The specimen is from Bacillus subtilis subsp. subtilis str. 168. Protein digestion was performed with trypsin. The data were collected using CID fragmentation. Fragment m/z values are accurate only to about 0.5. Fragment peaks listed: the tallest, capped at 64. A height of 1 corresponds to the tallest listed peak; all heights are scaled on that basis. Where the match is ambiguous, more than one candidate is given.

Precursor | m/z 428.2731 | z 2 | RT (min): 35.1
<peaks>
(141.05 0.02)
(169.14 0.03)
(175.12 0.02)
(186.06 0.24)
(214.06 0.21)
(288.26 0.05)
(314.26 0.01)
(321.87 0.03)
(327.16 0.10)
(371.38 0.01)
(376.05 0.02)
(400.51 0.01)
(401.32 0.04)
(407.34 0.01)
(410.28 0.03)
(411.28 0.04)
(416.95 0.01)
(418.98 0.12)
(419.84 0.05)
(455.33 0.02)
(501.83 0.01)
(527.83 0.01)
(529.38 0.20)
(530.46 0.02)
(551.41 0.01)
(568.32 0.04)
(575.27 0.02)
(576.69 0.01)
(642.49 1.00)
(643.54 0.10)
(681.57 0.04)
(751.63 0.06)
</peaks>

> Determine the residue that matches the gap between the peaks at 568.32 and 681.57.
A difference of 113.25 is observed; it matches leucine or isoleucine (L/I), residue mass 113.08.

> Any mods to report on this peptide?
Modifications to report: none.

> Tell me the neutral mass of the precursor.
Subtract 1.00728 from the m/z and multiply the result by 2: 854.532 Da.

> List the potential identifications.
NVLQLLR 99%

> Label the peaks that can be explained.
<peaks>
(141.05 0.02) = n/a
(169.14 0.03) = n/a
(175.12 0.02) = y1
(186.06 0.24) = a2
(214.06 0.21) = b2
(288.26 0.05) = y2
(314.26 0.01) = n/a
(321.87 0.03) = y5^2
(327.16 0.10) = b3
(371.38 0.01) = n/a
(376.05 0.02) = n/a
(400.51 0.01) = n/a
(401.32 0.04) = y3
(407.34 0.01) = n/a
(410.28 0.03) = n/a
(411.28 0.04) = n/a
(416.95 0.01) = n/a
(418.98 0.12) = parent-18^2
(419.84 0.05) = n/a
(455.33 0.02) = b4
(501.83 0.01) = n/a
(527.83 0.01) = n/a
(529.38 0.20) = y4
(530.46 0.02) = y4+i
(551.41 0.01) = n/a
(568.32 0.04) = b5
(575.27 0.02) = n/a
(576.69 0.01) = n/a
(642.49 1.00) = y5
(643.54 0.10) = y5+i
(681.57 0.04) = b6
(751.63 0.06) = n/a
</peaks>

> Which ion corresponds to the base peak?
Ion y5 is the peak at m/z 642.49: the last 5 residues (LQLLR), charge 1+.

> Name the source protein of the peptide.
Putative flagellin YvzB (yvzB, O34366), residues 154 to 160; it is shared, with other genes numbering 1.